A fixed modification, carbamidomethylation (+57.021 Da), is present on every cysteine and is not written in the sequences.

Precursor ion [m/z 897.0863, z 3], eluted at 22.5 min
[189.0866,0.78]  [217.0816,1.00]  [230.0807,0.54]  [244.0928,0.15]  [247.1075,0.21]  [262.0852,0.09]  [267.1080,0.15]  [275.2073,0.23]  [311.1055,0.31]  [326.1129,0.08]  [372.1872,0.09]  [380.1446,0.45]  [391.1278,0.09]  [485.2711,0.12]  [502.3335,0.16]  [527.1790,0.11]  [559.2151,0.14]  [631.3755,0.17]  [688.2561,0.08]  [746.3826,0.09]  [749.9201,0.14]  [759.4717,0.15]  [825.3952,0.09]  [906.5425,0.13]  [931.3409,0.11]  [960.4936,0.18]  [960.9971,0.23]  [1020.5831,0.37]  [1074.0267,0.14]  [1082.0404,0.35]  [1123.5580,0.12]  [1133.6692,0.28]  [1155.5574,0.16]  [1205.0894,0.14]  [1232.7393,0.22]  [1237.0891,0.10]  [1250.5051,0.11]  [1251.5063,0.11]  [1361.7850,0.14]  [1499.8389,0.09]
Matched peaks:
275.2073  y2
502.3335  y4
631.3755  y5
759.4717  y6
906.5425  y7
1020.5831  y8
1133.6692  y9
1232.7393  y10
1361.7850  y11
749.9201  y12++
960.4936  y15++
1082.0404  y17++
1155.5574  y18++
1237.0891  y19++
217.0816  b2
380.1446  b3
527.1790  b4
1123.5580  y18-CH4SO++
1205.0894  y19-CH4SO++
189.0866  a2
244.0928  int NE
262.0852  int M[Oxidation]N
267.1080  int EH
311.1055  int YM[Oxidation]
372.1872  int KEN
391.1278  int M[Oxidation]NE
485.2711  int KENI
559.2151  int EYEH
960.9971  y15++ iso1
Plausible peptides:
1. SEYM[Oxidation]NEEYEHEVINFKENIKK: high, 99%
Molecular formula: C118H177N29O41S
Monoisotopic mass: 2688.2377 Da
Matched intensity: 80%
Backbone bonds with an ion: 14 of 20
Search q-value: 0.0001

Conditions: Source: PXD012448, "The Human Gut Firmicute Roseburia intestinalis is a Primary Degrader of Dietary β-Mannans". Organism(s): Roseburia intestinalis L1-82. Experimental condition: strain: L1-82; genome: PRJNA30005; medium: YCFA with 0.5% glucose; time: mid-exponential phase. The peptides result from digestion with trypsin. MS2 spectra: HCD, acquired on Q Exactive.